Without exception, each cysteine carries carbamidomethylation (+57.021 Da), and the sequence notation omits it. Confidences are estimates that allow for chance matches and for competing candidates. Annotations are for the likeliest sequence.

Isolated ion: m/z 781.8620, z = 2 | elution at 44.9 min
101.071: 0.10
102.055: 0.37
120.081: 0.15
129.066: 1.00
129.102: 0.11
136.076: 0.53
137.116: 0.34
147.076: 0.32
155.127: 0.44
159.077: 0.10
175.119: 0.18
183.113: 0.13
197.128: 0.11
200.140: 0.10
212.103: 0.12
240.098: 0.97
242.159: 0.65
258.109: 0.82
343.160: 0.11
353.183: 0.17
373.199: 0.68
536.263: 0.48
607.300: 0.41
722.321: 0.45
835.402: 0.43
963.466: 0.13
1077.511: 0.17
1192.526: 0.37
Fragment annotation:
m/z 155.127: y(1)
m/z 242.159: y(2)
m/z 373.199: y(3)
m/z 536.263: y(4)
m/z 607.300: y(5)
m/z 722.321: y(6)
m/z 835.402: y(7)
m/z 963.466: y(8)
m/z 1077.511: y(9)
m/z 1192.526: y(10)
m/z 258.109: b(2)
m/z 137.116: y(1)-H2O
m/z 240.098: b(2)-H2O
m/z 353.183: b(3)-H2O
m/z 102.055: a(1)
m/z 343.160: LDN internal
m/z 101.071: Imm-Q
m/z 136.076: Imm-Y
Best candidate: EQLDNQLDAYMSK[Label:13C(6)15N(2)], probability 0.99
Monoisotopic mass: 1561.7174 Da
Precursor mass error: -5.1 ppm
Explained intensity: 77%
Taxon: Homo sapiens
Measured neutral mass: 1561.709 Da

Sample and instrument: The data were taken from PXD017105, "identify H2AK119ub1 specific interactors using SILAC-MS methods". The sample material stems from Homo sapiens. Recorded for this sample: strain: HEK293T; material: nuclear extract pull-down; extract: mononucleosome pull-down, in-gel digest; bait: H2AK119ub1 mononucleosome and unmodified H2A mononucleosome mixed. The proteins underwent trypsin digestion. Data were collected with HCD fragmentation on Q Exactive.